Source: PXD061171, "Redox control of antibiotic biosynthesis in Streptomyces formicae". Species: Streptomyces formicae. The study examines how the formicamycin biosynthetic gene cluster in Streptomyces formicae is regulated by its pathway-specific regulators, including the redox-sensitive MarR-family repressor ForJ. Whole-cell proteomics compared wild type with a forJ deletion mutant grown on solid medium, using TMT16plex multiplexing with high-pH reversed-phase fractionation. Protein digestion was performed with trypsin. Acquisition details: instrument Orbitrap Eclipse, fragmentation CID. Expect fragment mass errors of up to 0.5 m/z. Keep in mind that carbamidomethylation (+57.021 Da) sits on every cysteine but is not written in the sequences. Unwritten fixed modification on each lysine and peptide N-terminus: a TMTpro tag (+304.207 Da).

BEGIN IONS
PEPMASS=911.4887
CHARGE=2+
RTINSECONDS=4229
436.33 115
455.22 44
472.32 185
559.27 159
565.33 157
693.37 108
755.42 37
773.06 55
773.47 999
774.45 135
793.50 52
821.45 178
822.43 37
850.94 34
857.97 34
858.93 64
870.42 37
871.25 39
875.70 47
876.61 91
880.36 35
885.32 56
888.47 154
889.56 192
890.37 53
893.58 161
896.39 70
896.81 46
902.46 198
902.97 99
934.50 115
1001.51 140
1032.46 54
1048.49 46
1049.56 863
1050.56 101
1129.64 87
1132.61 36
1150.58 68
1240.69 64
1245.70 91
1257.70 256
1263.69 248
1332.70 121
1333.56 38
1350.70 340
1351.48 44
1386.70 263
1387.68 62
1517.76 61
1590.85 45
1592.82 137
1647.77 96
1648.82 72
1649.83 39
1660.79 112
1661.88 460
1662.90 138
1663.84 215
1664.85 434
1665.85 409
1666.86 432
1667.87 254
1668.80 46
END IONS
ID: MEQQLDTLSPVTR 0.99
Elemental formula: C71[13C]7H133N19[15N]2O26S
Calculated mass: 1820.9627 Da
Bonds covered: 10 of 12
Neutral mass: 1820.963 Da
Peak identities: b1+ at 436.33, y4-NH3+ at 455.22, y4+ at 472.32, y5+ at 559.27, b2+ at 565.33, b3+ at 693.37, y7-H2O+ at 755.42, y7+ at 773.47, y7+ 13C at 774.45, a4+ at 793.50, b4+ at 821.45, b4+ 13C at 822.43, y8-H2O+ at 870.42, y8+ at 888.47, parent-H2O++ at 902.46, b5+ at 934.50, y9+ at 1001.51, b6-NH3+ at 1032.46, b6+ at 1049.56, b6+ 13C at 1050.56, y10+ at 1129.64, b7-H2O+ at 1132.61, b7+ at 1150.58, y11-NH3+ at 1240.69, b8-H2O+ at 1245.70, y11+ at 1257.70, b8+ at 1263.69, b9-H2O+ at 1332.70, b9-H2O+ 13C at 1333.56, b9+ at 1350.70, y12+ at 1386.70, y12+ 13C at 1387.68, b12+ at 1647.77, b12+ 13C at 1648.82